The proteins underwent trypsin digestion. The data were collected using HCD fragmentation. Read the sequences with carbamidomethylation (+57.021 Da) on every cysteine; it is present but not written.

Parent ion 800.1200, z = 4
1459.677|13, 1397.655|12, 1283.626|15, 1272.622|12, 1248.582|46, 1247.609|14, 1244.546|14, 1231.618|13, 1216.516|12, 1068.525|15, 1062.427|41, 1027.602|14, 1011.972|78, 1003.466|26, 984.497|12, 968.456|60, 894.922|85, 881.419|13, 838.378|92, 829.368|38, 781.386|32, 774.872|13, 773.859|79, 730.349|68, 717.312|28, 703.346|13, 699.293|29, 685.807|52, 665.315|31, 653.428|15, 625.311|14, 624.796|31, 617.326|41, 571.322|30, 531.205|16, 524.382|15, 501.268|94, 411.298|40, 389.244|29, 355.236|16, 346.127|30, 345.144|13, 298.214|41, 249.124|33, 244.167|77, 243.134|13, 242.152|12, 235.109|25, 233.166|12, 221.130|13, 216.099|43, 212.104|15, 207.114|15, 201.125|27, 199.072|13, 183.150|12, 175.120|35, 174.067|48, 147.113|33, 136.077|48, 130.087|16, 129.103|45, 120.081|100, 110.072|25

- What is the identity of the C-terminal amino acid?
  Lysine, symbol K.

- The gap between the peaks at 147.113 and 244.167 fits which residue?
  Spacing 97.054 -> proline (P), residue mass 97.053.

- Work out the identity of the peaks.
  120.081 → imm F
129.103 → y1-18
130.087 → y1-17
136.077 → imm Y
147.113 → y1
199.072 → b2-17
201.125 → int. VT
207.114 → int. SF-28
212.104 → int. PN
216.099 → b2
235.109 → int. SF
243.134 → int. LE
244.167 → y2
345.144 → b3
346.127 → int. TED
531.205 → b5
624.796 → y10^2+
665.315 → y5
699.293 → b7-18
717.312 → b7
730.349 → y12^2+
773.859 → y13^2+
829.368 → y14-18^2+
838.378 → y14^2+
894.922 → y15^2+
968.456 → y16^2+
1003.466 → y17-17^2+
1011.972 → y17^2+
1062.427 → b10
1068.525 → y18^2+
1244.546 → b12-18
1248.582 → y10
1459.677 → y12

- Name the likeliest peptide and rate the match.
  SQEGESVTEDISFLESPNPENKDYEEPK
P(correct): 0.99

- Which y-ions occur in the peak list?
  y1, y2, y5, y10, y12, y13, y14, y15, y16, y17 and y18.